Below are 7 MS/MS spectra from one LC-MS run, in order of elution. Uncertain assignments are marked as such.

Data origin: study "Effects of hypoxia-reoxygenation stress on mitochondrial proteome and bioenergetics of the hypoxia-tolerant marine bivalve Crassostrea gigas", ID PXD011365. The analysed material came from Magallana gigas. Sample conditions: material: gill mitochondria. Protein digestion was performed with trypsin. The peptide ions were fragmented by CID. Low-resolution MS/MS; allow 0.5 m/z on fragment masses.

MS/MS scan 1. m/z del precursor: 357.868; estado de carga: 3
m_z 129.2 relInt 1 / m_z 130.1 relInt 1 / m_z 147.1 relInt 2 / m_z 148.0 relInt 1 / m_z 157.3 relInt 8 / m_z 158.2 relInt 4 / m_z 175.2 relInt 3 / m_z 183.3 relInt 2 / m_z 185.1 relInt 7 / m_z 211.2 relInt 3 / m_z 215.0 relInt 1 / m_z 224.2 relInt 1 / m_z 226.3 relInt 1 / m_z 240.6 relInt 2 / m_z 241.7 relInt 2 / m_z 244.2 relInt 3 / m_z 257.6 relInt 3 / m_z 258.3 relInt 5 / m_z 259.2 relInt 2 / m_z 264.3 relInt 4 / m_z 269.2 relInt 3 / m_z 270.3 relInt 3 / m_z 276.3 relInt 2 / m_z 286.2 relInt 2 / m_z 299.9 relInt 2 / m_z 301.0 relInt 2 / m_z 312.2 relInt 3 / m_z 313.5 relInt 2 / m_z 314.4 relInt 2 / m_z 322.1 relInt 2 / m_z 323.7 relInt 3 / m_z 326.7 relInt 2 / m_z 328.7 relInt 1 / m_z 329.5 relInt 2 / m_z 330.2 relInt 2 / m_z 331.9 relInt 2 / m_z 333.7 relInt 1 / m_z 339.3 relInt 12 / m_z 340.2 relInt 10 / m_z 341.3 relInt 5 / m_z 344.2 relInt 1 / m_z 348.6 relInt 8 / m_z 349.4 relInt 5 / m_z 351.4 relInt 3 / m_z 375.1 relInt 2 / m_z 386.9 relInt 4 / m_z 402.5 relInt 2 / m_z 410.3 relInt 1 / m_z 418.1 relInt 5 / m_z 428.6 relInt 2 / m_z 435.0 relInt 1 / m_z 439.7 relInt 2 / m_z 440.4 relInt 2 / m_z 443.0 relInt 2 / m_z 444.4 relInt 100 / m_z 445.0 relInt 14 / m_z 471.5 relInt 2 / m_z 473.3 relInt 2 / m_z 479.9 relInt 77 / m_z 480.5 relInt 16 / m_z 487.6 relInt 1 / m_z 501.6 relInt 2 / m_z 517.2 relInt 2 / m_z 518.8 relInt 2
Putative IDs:
  LADRVDNIR	moderate, 75%
Fragment annotation: 175.2 y1, 185.1 b2, 386.9 y6 2+, 444.4 y7 2+, 479.9 y8 2+

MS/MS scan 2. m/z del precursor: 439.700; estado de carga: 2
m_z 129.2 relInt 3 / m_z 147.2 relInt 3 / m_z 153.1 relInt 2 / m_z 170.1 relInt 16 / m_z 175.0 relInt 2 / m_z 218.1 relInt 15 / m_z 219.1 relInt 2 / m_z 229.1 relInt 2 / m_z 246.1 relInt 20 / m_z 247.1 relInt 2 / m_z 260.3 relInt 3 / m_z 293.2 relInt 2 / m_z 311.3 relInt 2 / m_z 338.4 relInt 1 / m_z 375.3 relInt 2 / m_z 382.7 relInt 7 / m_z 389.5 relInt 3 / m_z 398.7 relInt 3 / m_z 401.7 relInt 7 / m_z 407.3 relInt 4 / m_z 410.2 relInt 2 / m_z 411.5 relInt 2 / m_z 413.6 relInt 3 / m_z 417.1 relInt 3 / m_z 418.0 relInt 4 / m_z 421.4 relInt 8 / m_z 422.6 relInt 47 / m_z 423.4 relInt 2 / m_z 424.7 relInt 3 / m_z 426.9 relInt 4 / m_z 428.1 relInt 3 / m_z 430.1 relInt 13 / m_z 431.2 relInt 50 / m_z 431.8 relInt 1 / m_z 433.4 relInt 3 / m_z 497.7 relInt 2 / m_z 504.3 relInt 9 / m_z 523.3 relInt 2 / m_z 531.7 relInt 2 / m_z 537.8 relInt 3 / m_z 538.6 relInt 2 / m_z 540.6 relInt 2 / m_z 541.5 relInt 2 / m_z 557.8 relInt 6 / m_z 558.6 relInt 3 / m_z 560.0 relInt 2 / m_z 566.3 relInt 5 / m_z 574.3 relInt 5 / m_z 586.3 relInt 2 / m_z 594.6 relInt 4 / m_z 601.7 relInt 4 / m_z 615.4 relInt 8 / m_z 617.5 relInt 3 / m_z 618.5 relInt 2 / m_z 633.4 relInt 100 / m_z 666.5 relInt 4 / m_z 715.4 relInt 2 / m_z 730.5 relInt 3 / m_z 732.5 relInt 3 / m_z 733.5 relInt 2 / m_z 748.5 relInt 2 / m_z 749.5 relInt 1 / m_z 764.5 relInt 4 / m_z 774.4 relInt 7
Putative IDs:
  NMEDLEK	moderate, 75%
Fragment annotation: 129.2 y1-H2O, 147.2 y1, 218.1 a2, 229.1 b2-NH3, 246.1 b2, 375.3 b3, 382.7 y6 2+, 431.2 precursor-H2O 2+, 504.3 y4, 586.3 b5-NH3, 615.4 y5-H2O, 633.4 y5, 715.4 b6-NH3, 732.5 b6, 733.5 b6 isotope

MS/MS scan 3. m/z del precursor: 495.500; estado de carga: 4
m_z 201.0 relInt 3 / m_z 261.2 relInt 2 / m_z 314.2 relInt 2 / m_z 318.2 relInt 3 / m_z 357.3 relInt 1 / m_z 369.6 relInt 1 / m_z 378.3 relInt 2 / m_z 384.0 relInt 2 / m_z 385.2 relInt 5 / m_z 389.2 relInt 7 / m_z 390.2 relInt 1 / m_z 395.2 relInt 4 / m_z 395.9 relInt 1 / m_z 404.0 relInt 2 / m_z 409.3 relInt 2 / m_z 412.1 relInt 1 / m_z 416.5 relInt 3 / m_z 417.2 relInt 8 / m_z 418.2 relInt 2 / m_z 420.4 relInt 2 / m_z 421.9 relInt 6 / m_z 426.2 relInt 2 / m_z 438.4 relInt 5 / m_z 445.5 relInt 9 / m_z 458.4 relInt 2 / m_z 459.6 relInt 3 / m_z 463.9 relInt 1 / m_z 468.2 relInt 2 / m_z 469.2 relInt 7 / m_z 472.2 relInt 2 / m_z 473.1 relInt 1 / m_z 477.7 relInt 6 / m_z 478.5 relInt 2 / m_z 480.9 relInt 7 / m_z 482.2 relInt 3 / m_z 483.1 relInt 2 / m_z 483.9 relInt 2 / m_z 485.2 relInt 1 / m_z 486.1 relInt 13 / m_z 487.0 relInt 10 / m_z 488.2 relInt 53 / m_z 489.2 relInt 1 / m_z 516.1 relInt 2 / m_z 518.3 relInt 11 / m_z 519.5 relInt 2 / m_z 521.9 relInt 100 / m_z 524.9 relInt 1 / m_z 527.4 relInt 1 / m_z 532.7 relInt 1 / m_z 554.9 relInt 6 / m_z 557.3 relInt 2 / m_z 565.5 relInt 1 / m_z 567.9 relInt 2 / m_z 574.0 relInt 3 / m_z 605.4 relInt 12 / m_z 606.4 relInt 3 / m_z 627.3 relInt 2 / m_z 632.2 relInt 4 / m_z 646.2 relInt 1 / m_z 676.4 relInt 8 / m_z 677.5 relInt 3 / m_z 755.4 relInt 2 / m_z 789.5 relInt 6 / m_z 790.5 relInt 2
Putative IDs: none found

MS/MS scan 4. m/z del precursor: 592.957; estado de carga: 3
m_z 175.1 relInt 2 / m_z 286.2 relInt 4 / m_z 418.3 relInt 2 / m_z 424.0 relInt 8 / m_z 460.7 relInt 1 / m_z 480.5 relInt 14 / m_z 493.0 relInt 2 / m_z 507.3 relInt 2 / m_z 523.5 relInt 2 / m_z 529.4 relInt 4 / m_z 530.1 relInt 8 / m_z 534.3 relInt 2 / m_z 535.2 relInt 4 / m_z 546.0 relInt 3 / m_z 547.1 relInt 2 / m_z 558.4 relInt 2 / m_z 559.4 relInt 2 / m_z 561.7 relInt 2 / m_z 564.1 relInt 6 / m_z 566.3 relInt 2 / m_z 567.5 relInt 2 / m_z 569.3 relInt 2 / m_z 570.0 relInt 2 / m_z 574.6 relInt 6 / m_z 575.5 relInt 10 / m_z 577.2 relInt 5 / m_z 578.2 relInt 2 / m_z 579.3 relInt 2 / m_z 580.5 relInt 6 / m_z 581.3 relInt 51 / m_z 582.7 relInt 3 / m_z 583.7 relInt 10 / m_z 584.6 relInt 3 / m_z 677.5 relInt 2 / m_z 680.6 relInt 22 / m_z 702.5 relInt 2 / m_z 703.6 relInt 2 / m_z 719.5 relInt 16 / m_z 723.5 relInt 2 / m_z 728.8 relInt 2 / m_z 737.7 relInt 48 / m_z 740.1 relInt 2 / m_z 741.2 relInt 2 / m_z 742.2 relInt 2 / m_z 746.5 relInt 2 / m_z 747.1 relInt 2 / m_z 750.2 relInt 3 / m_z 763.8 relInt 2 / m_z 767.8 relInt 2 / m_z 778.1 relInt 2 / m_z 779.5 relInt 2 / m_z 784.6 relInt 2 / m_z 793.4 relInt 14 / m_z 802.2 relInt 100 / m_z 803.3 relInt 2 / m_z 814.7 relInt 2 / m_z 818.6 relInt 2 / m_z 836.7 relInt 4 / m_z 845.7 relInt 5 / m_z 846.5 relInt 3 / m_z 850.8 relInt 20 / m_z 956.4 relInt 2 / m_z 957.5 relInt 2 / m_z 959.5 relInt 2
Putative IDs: unassigned

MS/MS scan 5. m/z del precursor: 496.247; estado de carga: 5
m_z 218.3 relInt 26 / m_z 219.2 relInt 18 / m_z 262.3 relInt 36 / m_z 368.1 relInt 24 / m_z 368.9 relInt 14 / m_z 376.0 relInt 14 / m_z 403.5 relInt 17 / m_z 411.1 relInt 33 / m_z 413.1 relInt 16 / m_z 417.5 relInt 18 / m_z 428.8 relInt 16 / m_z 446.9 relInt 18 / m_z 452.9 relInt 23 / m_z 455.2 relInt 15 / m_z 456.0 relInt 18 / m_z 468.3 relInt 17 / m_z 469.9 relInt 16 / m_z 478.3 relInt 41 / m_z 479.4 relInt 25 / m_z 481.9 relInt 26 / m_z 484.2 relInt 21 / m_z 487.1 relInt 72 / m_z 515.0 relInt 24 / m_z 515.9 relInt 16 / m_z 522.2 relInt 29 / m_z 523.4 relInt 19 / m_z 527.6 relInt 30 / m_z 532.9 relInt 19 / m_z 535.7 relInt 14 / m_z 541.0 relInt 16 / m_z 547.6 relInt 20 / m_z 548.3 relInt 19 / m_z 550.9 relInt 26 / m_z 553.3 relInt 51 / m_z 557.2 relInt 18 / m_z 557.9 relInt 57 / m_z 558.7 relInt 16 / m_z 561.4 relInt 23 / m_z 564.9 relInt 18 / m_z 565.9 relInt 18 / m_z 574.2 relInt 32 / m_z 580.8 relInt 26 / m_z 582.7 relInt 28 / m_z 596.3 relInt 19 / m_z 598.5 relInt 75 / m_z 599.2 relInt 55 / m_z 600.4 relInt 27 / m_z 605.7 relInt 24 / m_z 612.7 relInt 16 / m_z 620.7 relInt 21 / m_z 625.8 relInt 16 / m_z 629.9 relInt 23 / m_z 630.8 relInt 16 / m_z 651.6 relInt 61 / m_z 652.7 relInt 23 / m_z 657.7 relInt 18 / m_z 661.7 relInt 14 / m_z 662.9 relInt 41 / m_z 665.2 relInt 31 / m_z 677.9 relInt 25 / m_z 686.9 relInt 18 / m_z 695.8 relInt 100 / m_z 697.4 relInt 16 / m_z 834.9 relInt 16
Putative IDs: none found

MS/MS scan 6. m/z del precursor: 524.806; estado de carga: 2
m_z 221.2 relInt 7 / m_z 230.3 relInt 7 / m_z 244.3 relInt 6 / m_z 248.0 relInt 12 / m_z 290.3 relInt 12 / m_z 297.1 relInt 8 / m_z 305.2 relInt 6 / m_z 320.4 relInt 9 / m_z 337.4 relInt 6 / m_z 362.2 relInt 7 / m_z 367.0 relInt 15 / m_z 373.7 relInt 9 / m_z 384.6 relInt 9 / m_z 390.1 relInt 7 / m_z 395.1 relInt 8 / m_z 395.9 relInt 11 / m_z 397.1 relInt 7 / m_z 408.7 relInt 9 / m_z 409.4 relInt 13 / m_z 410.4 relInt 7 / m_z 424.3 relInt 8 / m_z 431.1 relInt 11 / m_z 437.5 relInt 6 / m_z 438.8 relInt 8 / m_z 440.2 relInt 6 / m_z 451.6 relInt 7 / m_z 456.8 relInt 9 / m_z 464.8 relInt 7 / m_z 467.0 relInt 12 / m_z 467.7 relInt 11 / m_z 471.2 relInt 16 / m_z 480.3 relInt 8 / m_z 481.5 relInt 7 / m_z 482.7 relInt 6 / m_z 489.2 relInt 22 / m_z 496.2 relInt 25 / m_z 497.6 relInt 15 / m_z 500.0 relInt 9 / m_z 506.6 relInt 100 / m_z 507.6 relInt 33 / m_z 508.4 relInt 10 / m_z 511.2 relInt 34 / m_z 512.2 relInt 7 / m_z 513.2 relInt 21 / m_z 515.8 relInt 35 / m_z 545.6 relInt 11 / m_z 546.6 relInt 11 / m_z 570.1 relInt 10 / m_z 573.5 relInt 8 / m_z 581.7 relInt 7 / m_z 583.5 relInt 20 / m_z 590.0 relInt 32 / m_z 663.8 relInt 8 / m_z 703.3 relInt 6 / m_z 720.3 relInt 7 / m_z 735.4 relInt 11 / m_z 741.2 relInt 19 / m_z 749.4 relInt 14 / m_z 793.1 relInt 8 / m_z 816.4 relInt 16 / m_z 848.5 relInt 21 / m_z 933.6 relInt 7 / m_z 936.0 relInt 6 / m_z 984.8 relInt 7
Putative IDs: no confident match

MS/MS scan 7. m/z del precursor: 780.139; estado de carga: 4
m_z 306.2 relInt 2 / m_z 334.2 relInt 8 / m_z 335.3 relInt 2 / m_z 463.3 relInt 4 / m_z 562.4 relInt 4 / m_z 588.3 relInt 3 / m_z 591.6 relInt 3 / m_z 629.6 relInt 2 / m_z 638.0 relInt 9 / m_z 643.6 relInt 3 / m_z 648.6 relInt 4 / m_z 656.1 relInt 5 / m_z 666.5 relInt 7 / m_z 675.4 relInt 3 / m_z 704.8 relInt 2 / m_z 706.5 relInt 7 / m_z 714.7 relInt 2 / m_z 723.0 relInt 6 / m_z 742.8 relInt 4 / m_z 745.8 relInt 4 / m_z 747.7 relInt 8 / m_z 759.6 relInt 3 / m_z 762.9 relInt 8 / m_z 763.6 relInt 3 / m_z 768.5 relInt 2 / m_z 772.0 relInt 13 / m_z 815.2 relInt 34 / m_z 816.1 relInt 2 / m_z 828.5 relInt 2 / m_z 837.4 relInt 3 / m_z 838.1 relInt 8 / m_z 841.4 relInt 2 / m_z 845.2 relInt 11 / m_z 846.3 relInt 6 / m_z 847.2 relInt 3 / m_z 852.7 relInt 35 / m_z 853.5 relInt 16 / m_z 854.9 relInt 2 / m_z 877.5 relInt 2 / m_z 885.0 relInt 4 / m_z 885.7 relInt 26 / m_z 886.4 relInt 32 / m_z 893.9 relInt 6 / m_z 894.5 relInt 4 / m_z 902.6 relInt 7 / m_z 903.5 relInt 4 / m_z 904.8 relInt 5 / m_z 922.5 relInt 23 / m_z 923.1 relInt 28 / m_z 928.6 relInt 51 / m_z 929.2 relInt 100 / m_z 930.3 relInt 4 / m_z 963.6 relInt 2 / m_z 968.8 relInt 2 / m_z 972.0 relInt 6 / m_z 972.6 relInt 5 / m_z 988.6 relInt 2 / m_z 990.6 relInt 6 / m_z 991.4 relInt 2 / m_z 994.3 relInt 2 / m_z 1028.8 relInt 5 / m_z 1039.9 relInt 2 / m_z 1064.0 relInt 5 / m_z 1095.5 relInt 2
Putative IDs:
  SELGGKFEDVIVGLMMTEAEYDASELKR	high, 90%
Fragment annotation: 638.0 b12 2+, 723.0 b14 2+, 772.0 y13 2+, 837.4 y14 2+, 845.2 b16-H2O 2+, 922.5 y16 2+, 972.0 y17 2+